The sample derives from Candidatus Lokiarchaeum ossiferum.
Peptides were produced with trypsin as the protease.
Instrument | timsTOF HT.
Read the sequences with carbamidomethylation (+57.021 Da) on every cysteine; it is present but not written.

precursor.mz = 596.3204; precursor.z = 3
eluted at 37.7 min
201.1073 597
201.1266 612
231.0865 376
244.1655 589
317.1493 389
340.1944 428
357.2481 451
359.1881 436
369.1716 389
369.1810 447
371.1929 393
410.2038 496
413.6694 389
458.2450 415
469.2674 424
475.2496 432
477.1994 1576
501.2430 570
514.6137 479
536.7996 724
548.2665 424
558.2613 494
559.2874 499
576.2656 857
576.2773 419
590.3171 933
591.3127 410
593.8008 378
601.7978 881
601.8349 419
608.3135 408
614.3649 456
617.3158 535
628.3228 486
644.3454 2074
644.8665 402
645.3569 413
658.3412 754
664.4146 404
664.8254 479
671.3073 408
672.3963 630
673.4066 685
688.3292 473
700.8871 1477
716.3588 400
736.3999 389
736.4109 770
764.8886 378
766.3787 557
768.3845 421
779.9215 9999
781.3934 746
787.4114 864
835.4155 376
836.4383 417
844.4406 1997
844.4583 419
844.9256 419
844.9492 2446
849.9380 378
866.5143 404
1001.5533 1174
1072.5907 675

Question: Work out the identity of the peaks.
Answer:
244.17 y2
357.25 y3
664.41 y6
1001.55 y9
1072.59 y10
536.80 y10²⁺
644.35 y12²⁺
700.89 y13²⁺
736.40 y14²⁺
779.92 y15²⁺
844.44 y16²⁺
369.18 b4-H2O
768.38 b8-H2O
201.13 a2
590.32 parent-H2O³⁺
371.19 internal AELG
844.95 y16²⁺ 13C

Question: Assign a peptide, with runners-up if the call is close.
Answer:
#1 VESALSQAHAELGHLPK [almost certain, 99%]

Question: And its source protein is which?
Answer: Adenylosuccinate lyase (NEF87_003996, A0ABY6HW12), residues 34 to 50.

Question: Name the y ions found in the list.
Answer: y2, y3, y6, y9, y10, y12, y13, y14, y15 and y16.

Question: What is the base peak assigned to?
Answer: The ion observed at m/z 779.9215 is y15²⁺. It represents the last 15 residues (SALSQAHAELGHLPK), charge 2+.